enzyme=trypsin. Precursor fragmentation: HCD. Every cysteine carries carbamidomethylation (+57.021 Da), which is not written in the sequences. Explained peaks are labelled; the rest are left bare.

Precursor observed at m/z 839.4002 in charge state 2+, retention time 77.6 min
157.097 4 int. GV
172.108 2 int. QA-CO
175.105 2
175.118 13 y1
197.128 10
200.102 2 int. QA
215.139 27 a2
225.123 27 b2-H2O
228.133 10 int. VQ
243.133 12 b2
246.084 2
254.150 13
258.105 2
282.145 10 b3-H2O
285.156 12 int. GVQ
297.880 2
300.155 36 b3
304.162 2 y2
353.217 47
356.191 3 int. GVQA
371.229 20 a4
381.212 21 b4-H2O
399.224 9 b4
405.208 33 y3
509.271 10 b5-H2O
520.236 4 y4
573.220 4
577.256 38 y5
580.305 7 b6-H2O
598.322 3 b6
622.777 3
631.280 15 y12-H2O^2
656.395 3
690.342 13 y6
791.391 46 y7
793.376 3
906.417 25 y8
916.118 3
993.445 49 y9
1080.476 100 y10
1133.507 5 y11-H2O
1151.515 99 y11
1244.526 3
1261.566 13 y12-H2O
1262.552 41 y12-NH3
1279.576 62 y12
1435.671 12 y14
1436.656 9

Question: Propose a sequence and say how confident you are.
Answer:
1) ELGVQASSDTIGDTER [0.99]

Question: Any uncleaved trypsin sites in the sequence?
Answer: No missed cleavages.

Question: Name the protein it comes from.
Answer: Flagellin (B9G79_15385, A0A1Z3NBM8, Bdellovibrio bacteriovorus), residues 94 to 109; it is shared, with other genes numbering 1.

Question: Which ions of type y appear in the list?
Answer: y1, y2, y3, y4, y5, y6, y7, y8, y9, y10, y11, y12 and y14.

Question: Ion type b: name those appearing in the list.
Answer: b2, b3, b4 and b6.